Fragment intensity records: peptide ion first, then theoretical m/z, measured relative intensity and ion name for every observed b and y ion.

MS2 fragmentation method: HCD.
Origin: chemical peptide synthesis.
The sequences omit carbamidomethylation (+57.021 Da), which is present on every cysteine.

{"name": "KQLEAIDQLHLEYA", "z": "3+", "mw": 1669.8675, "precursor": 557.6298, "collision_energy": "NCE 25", "MZ": [253.118,257.161,342.208,370.245,399.721,463.751,494.740,495.245,499.287,570.325,588.822,632.304,645.364,683.409,709.886,745.388,791.417,798.436,873.446,926.494,988.473,1039.578], "ab": [22,2,1,2,1,1,1,1,2,15,10,1,9,5,100,2,49,3,1,2,4,1], "annotation": ["y2","b2","b6++","b3","b7++","b8++","y8++","y4","b4","b5","b10++","y5","b11++","b6","b12++","y6","b13++","b7","y7","b8","y8","b9"]}

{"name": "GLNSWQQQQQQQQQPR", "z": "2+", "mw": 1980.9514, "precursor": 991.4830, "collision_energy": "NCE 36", "MZ": [171.113,175.119,272.172,285.156,372.188,400.230,528.289,656.347,686.326,784.406,912.465,1040.523,1168.582,1296.640,1424.699], "ab": [11,18,100,11,12,34,24,33,4,43,46,58,56,48,30], "annotation": ["b2","y1","y2","b3","b4","y3","y4","y5","b6","y6","y7","y8","y9","y10","y11"]}

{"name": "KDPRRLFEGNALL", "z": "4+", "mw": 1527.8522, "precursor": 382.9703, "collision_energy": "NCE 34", "MZ": [132.102,244.129,245.186,327.196,429.251,521.793,550.304,607.325,642.844,653.384], "ab": [100,23,4,5,23,26,32,91,7,8], "annotation": ["y1","b2","y2","b5++","y11+++","b8++","b9++","b10++","b11++","b5"]}

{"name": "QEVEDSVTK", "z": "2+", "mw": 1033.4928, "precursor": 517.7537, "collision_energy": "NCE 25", "MZ": [147.113,248.160,258.108,339.669,347.229,357.177,389.203,434.261,453.724,486.219,549.288,678.330,777.399,888.395,906.441], "ab": [14,24,19,1,6,5,52,27,1,1,64,100,62,2,7], "annotation": ["y1","y2","b2","y6++","y3","b3","y7++","y4","y8++","b4","y5","y6","y7","b8","y8"]}

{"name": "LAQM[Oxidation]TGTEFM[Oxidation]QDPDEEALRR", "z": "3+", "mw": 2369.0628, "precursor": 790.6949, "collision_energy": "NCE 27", "MZ": [175.119,185.128,313.187,387.217,460.222,493.257,550.770,561.270,614.799,688.317,761.851,826.373,905.407,955.931,1029.449], "ab": [14,39,48,21,23,100,12,7,9,13,23,21,57,44,37], "annotation": ["y1","b2","b3","y6++","b4","y8++","y9++","b5","y10++","y11++","y12++","y13++","y15++","y16++","y17++"]}